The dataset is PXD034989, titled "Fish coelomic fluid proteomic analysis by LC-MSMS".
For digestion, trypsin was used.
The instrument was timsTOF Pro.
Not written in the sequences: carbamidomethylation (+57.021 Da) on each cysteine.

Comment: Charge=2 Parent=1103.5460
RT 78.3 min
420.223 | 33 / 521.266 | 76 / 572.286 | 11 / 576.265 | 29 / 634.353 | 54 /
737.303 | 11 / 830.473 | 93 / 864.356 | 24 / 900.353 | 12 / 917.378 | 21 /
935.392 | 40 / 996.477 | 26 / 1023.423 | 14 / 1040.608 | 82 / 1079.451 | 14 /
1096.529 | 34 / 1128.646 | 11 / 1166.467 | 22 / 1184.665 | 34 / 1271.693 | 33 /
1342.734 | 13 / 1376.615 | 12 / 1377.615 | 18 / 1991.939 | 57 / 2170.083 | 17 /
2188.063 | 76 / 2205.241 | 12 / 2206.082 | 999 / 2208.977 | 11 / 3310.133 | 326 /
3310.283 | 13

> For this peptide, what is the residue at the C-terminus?
Residue: lysine (K).

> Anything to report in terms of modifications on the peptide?
Modifications to report: none.

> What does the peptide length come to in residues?
Length: 20 residues.

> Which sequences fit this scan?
{"TITMECQASGSPLPVITWSK": "confident"}

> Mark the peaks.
{"2206.082": "precursor", "830.473": "y7", "1040.608": "y9", "521.266": "y4", "1991.939": "y18", "634.353": "y5", "935.392": "b8", "1184.665": "y11", "1271.693": "y12", "420.223": "y3", "576.265": "b5", "996.477": "y18++", "864.356": "b7", "1166.467": "b11", "917.378": "b8-H2O", "1377.615": "b13 iso1", "1079.451": "b10", "1342.734": "y13", "1376.615": "b13"}

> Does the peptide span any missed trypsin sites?
No.

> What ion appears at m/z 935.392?
m/z 935.392 represents b8, namely the first 8 residues (TITMECQA), charge 1+.

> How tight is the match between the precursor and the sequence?
Compared with the calculated m/z (1103.5478), the error amounts to -1.6 ppm.